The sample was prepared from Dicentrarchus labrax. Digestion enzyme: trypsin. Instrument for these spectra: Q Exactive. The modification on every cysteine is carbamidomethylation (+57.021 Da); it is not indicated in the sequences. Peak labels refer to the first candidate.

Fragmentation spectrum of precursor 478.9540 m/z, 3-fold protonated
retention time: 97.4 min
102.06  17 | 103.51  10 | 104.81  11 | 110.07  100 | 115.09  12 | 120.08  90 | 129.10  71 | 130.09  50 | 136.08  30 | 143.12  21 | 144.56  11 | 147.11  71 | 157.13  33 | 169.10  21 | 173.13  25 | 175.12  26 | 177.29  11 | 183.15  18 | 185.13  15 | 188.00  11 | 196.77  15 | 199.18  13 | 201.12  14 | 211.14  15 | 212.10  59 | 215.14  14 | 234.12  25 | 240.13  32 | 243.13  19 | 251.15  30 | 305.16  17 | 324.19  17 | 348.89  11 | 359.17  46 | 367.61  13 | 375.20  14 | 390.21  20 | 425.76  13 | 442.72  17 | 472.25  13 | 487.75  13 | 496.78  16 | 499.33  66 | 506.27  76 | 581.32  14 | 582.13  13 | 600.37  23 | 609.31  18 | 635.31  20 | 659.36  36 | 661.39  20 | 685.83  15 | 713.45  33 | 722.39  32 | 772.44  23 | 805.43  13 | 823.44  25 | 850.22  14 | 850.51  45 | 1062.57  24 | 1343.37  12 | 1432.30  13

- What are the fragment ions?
  147.11: y_1
499.33: y_5
600.37: y_6
713.45: y_7
850.51: y_8
425.76: y_8^2+
661.39: y_12^2+
211.14: b_2
472.25: b_4
722.39: b_6
129.10: y_1-H2O
130.09: y_1-NH3
183.15: a_2
240.13: int. PAA
359.17: int. PNF
375.20: int. NFL
609.31: int. PNFLH
110.07: immonium H
120.08: immonium F

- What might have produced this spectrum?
  IPNFLHLTPAAIK
Reliability: 0.99

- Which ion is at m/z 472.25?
  The peak at m/z 472.25 belongs to b_4, i.e. the first 4 residues (IPNF), charge 1+.

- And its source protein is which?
  Small ribosomal subunit protein mS35 mitochondrial conserved domain-containing protein (A0A8C4I223), residues 134 to 146.

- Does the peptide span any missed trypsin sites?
  Zero.

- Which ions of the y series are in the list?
  y1, y5, y6, y7, y8 and y12.